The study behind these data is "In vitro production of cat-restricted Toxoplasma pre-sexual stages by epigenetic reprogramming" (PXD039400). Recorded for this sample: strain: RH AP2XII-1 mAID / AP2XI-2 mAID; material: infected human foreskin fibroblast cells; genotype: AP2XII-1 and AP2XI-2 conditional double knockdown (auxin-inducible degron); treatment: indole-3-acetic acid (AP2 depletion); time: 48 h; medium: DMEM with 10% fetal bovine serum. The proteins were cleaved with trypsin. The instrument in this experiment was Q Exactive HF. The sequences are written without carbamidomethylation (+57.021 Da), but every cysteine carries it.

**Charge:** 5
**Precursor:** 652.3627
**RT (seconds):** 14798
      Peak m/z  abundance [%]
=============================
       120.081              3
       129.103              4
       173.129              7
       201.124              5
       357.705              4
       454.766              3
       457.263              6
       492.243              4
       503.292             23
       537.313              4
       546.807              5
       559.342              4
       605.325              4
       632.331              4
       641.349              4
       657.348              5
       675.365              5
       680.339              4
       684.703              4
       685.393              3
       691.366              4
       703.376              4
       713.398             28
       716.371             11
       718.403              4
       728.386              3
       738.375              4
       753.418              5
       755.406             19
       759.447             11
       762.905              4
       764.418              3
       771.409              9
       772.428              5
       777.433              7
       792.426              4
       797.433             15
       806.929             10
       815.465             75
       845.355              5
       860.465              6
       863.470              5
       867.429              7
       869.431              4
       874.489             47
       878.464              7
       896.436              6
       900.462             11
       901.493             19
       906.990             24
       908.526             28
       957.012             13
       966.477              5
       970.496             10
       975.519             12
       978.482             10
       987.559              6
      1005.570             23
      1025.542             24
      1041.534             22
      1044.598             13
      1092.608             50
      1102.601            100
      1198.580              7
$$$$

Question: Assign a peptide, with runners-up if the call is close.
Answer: VKQDLGNIDILVHSLAN[+0.9840]GPEVTKPLLETSR [high, 95%]

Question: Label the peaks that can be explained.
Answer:
y_12+++ 457.263
y_4 492.243
y_5 605.325
b_6 641.349
y_12++ 685.393
y_6 718.403
b_7-NH3 738.375
b_7 755.406
y_14-NH3++ 762.905
y_14++ 771.409
b_22+++ 772.428
y_22+++ 797.433
y_15++ 806.929
y_7 815.465
y_16++ 863.470
y_17++ 906.990
b_9-NH3 966.477
y_18++ 975.519
y_9 1044.598

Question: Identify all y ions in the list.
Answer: y4, y5, y6, y7, y9, y12, y14, y15, y16, y17, y18 and y22.

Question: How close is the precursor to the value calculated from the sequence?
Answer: Referenced to the computed m/z of 652.3606, the error is +3.2 ppm.

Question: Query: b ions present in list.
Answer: b6, b7 and b22.

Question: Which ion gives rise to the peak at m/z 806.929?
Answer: m/z 806.929 is identified as y_15++, representing the last 15 residues (ANGPEVTKPLLETSR), charge 2+.